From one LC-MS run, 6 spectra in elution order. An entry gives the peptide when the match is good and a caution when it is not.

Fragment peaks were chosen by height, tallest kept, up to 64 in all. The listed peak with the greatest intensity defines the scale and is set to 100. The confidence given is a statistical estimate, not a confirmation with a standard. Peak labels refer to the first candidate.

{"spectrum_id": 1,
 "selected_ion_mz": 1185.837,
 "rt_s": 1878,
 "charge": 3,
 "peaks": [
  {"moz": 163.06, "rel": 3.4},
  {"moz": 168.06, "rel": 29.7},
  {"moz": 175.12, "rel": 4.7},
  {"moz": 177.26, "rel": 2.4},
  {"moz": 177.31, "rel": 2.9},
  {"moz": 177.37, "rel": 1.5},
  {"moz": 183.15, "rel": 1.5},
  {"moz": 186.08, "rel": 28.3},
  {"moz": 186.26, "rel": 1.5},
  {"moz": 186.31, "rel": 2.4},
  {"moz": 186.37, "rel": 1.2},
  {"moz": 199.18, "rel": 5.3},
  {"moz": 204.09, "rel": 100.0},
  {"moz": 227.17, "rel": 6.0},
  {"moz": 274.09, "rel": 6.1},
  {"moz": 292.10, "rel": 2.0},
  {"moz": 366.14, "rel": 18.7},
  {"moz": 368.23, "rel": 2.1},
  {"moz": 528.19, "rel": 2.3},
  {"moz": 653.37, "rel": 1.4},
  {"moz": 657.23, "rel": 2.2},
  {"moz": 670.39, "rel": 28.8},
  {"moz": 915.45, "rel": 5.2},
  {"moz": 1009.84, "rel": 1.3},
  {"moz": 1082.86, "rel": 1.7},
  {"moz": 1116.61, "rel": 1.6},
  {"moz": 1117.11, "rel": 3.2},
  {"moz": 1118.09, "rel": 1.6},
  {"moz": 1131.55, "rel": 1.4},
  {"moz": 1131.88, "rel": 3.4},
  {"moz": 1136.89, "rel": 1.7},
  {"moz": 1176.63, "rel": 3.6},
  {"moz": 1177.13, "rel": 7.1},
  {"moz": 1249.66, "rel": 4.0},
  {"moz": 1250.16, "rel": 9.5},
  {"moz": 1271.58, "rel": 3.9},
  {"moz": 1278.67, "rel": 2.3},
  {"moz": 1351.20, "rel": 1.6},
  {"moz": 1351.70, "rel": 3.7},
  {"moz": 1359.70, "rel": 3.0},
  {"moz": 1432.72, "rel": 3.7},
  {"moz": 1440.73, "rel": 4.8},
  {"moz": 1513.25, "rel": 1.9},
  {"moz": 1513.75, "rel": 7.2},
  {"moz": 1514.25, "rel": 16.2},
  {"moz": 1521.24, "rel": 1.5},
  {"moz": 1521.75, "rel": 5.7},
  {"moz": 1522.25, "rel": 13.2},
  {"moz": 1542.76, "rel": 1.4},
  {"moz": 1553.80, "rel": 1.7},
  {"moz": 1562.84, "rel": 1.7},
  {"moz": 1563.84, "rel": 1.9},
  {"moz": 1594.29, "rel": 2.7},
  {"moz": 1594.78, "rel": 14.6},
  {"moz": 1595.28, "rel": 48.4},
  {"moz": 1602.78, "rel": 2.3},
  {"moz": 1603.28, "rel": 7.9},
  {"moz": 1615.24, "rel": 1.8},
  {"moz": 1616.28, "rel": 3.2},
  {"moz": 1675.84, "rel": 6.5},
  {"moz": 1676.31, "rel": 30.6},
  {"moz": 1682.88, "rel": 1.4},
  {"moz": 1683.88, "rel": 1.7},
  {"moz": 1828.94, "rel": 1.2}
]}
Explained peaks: no assignments
Candidate sequences: unidentified

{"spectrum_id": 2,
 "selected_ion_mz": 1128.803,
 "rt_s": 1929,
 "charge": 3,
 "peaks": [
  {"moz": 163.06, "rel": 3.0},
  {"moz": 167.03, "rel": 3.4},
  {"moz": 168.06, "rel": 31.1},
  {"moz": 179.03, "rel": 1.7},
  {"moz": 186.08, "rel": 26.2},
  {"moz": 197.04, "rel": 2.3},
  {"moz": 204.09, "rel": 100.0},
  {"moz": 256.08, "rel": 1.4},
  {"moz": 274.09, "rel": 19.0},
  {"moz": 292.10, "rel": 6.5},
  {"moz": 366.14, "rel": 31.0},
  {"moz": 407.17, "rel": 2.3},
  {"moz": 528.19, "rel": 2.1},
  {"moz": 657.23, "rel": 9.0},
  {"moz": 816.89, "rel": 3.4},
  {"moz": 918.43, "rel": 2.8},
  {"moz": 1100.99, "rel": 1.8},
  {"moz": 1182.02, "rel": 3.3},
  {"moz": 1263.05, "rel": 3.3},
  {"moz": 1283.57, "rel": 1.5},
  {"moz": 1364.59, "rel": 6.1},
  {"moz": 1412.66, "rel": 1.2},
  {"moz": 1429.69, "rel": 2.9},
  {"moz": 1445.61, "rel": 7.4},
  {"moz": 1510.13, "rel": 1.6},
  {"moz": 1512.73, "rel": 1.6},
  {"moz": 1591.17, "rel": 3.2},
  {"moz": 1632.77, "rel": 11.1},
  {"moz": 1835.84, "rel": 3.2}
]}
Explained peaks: no assignments
Candidate sequences: not identified

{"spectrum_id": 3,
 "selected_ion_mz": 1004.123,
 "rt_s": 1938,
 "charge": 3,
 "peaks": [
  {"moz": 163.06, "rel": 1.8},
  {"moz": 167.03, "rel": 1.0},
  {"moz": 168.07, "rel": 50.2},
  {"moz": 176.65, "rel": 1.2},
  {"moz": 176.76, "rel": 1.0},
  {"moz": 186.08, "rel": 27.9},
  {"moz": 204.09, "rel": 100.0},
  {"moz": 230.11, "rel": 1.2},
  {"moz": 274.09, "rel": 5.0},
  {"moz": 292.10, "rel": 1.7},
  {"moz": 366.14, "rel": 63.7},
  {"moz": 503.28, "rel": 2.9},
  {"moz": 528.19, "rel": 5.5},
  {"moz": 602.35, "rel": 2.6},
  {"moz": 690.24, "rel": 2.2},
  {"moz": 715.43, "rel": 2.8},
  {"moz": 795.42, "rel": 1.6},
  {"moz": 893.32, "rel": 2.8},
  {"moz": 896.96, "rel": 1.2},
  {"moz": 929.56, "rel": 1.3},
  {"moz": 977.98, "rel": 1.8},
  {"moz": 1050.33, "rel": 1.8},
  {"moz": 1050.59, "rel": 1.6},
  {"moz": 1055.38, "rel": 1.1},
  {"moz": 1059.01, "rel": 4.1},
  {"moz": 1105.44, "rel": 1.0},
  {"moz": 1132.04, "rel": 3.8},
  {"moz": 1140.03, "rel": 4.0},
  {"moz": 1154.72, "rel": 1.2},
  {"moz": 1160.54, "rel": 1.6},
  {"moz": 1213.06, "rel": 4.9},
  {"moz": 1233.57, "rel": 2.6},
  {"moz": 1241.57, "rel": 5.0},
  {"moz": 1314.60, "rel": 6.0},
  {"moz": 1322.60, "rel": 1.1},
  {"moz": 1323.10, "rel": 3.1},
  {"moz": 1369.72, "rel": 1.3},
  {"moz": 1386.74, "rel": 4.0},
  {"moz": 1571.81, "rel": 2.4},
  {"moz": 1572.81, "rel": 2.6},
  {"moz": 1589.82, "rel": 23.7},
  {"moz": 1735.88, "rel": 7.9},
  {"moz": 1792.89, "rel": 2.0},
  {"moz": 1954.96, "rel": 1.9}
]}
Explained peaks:
y4	503.28
y5 +V	602.35
y6 +L	715.43
y8 +TL	929.56
ox HexNAc-2H2O	168.07
ox HexNAc-H2O	186.08
ox HexNAc	204.09
ox HexHexNAc	366.14
ox Hex2HexNAc	528.19
Y1 2+	795.42
Y2 2+	896.96
Y3 2+	977.98
Y4 2+	1059.01
Y5 2+	1140.03
Y0	1386.74
Y1	1589.82
Y2	1792.89
Y3	1954.96
Candidate sequences: {"EVNDTLLVNELK with an N-glycan of about 1623 Da, composition not settled, taking the precursor as the M+1 isotope peak": "90%"}

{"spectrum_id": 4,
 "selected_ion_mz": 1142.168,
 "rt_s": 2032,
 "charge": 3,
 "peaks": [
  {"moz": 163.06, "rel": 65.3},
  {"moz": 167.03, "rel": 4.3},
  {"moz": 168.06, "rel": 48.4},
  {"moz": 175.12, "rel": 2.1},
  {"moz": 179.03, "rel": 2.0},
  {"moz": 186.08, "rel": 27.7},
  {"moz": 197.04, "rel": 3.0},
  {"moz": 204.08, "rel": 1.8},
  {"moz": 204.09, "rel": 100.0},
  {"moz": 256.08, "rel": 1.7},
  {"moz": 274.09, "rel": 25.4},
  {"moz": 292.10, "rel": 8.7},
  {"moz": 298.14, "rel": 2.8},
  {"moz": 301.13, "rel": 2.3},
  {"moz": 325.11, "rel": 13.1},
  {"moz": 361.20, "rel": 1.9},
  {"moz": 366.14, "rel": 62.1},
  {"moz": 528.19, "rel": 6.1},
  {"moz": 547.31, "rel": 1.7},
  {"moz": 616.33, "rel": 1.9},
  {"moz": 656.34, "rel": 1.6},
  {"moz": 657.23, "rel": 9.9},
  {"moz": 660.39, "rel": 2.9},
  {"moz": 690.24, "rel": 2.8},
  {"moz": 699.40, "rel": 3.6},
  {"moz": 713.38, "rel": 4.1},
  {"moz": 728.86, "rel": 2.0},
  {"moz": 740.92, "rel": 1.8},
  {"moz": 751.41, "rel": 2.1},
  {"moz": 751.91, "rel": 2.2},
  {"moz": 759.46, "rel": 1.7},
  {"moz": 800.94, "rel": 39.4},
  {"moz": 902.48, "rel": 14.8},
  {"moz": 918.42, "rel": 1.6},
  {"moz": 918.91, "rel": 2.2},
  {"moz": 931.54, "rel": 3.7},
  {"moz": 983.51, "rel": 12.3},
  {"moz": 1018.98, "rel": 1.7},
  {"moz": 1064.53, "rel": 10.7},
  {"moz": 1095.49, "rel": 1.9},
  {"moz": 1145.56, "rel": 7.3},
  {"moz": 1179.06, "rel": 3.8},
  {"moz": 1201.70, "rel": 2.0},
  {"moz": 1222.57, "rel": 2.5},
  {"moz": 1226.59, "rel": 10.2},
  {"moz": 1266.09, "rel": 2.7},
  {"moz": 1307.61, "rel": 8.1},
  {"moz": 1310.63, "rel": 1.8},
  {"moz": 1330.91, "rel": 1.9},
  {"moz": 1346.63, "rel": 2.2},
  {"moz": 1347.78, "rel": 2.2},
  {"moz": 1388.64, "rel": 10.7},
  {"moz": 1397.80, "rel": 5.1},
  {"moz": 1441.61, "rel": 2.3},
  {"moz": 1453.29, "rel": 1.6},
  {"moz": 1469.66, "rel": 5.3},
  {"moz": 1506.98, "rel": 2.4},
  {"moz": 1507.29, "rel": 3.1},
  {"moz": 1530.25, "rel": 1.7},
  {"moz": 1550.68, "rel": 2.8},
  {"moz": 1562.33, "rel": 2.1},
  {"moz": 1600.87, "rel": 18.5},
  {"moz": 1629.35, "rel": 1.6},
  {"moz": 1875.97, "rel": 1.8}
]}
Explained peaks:
y5	547.31
y6 +L	660.39
y7 +V	759.46
y9 +TA	931.54
ox HexNAc-2H2O	168.06
ox HexNAc-H2O	186.08
ox HexNAc	204.09
ox HexHexNAc	366.14
ox Hex2HexNAc	528.19
Y0 2+	699.40
Y1 2+	800.94
Y2 2+	902.48
Y3 2+	983.51
Y4 2+	1064.53
Y5 2+	1145.56
Y0	1397.80
Y1	1600.87
Candidate sequences: {"VPGNVTAVLGETLK carrying about 2027 Da of N-glycan of unsettled composition": "90%"}

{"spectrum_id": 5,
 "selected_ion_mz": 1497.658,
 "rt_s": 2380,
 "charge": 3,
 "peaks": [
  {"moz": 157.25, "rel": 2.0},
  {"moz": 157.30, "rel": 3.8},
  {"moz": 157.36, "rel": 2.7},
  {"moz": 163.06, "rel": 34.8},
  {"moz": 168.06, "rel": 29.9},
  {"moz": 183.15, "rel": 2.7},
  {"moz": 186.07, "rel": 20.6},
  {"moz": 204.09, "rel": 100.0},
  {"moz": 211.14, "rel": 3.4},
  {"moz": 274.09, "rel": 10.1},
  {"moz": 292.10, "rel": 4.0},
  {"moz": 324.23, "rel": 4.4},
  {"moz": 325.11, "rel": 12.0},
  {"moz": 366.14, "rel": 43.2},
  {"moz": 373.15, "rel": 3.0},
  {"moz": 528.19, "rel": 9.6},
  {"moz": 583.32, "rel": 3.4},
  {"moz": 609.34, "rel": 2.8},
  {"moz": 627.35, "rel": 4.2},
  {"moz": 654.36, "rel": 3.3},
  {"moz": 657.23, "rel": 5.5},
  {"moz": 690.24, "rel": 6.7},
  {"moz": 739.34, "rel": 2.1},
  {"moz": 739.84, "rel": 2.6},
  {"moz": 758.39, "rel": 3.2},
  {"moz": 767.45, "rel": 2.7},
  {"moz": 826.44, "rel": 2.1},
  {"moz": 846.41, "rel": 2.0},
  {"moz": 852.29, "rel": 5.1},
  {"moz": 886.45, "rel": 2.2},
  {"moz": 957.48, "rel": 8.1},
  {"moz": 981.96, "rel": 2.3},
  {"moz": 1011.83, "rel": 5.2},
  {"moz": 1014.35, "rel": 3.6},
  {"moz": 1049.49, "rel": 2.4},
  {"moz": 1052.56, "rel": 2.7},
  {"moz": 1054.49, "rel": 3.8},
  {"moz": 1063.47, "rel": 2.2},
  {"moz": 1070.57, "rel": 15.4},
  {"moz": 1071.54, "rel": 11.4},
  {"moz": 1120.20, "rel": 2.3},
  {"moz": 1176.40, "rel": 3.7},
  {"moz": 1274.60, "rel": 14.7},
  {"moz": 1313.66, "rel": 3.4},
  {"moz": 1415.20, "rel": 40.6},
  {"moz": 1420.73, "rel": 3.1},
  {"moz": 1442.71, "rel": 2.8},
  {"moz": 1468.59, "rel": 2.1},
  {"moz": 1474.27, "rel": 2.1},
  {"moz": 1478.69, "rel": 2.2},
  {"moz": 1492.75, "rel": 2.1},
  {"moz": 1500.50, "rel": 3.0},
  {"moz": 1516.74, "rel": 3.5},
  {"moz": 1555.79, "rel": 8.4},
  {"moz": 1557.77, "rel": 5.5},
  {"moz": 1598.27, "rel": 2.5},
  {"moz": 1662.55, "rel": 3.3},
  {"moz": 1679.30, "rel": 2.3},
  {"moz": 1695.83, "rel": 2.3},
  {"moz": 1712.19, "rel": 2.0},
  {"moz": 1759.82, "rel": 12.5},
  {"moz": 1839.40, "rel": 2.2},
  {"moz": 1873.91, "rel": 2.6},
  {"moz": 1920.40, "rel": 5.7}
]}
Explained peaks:
y8	846.41
b6	627.35
b7 +M	758.39
b8 +Q	886.45
b9 +A	957.48
b10 +L	1070.57
b14	1442.71
b15 +L	1555.79
y10-NH3	1054.49
y15-CH4SO	1492.75
b6-H2O	609.34
b10-H2O	1052.56
ox HexNAc-2H2O	168.06
ox HexNAc-H2O	186.07
ox HexNAc	204.09
ox HexHexNAc	366.14
ox Hex2HexNAc	528.19
Y0 2+	1313.66
Y1 2+	1415.20
Y2 2+	1516.74
Y5 2+	1759.82
int. PL-CO	183.15
int. PL	211.14
int. PLL	324.23
int. PM[Oxidation]GA	373.15
int. PLLMQ	583.32
int. PLLMQA	654.36
Candidate sequences: {"MATPLLMQALPM[Oxidation]GALPQGPMQNATK plus an N-glycan near 1865 Da; its composition is open": "90%"}

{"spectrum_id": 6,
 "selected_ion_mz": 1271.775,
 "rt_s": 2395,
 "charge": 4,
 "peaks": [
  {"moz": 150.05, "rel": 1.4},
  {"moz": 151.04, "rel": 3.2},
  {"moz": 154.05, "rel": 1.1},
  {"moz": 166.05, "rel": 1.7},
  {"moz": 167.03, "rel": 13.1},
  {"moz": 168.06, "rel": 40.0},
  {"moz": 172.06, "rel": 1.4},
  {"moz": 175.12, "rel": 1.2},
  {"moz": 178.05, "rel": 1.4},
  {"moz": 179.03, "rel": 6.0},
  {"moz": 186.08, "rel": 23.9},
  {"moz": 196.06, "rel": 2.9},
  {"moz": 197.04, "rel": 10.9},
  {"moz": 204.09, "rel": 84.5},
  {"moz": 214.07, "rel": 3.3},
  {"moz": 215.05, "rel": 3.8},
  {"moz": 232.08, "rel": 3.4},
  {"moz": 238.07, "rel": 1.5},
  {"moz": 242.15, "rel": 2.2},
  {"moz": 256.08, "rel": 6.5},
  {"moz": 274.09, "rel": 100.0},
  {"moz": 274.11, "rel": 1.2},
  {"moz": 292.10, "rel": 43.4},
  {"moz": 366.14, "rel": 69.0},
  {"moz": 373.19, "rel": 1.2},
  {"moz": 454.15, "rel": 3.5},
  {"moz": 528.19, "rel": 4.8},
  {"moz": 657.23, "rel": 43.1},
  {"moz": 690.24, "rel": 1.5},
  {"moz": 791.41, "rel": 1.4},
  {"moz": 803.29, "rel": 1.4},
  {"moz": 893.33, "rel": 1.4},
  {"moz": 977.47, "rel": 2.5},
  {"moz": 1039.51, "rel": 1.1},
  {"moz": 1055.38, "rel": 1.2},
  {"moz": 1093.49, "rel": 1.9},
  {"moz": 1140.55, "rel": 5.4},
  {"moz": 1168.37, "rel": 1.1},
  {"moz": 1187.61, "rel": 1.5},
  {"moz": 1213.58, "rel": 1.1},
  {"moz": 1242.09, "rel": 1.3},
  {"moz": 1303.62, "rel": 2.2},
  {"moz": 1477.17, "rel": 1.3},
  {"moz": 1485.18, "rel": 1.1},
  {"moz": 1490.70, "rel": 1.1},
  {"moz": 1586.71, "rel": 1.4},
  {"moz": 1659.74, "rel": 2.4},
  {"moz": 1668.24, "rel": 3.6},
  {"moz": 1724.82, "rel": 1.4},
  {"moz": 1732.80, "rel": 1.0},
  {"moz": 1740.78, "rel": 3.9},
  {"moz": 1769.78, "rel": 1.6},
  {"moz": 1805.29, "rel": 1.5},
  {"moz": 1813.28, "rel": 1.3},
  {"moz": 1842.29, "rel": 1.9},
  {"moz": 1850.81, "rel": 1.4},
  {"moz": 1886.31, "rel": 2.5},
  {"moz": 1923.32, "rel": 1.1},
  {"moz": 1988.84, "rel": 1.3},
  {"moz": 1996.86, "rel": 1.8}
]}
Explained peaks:
y1 +R	175.12
b2 +IQ	242.15
b3 +M	373.19
b7	791.41
b9 +GE	977.47
b11 +PL	1187.61
ox HexNAc-2H2O	168.06
ox HexNAc-H2O	186.08
ox HexNAc	204.09
ox NeuAc-H2O	274.09
ox NeuAc	292.10
ox HexHexNAc	366.14
ox Hex2HexNAc	528.19
ox HexHexNAcNeuAc	657.23
Y1 2+	1140.55
Y1+Fuc 2+	1213.58
Y2 2+	1242.09
Y5 2+	1485.18
Candidate sequences: {"IQMLSFAGEPLPQN[Glycan:HexNAc5Hex6Fuc1NeuAc3]SSMAR": "90%"}
Elemental formula: C204H331N33O111S2
Order not fixed by the main ion series: I1-Q2, L4-A7, G8-E9, P10-L11, P12-A18

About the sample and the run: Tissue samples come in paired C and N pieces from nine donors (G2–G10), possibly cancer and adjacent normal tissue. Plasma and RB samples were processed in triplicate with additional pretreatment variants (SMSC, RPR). For digestion, trypsin was used. The spectra were recorded with HCD fragmentation.